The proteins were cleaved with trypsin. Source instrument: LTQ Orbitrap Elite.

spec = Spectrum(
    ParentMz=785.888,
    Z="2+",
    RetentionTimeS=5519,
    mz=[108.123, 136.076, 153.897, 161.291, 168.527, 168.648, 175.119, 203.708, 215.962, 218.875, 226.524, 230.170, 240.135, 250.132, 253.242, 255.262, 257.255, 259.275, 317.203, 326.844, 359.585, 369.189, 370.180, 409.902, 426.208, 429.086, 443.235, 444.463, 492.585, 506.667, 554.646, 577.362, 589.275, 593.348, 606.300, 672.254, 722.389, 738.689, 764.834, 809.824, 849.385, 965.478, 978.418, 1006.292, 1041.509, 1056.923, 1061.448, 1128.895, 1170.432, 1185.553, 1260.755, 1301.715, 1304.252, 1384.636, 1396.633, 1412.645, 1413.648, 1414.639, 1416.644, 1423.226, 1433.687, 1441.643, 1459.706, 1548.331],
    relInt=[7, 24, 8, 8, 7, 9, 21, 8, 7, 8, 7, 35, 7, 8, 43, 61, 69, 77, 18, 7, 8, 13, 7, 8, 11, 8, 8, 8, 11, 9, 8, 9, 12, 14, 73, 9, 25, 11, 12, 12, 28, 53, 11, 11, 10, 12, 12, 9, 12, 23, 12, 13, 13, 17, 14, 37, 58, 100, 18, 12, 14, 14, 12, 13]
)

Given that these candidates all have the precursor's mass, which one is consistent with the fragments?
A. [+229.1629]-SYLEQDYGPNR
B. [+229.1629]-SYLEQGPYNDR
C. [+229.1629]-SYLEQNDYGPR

A ([+229.1629]-SYLEQDYGPNR).

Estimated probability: 0.99
Fragment ions: 136.08: immonium Y | 175.12: y1 | 230.17: intact tag | 317.20: b1 | 369.19: y3-NH3 | 426.21: y4-NH3 | 443.24: y4 | 589.28: y5-NH3 | 593.35: b3 | 606.30: y5 | 722.39: b4 | 849.39: y7 | 965.48: b6 | 978.42: y8 | 1185.55: b8 | 1396.63: b10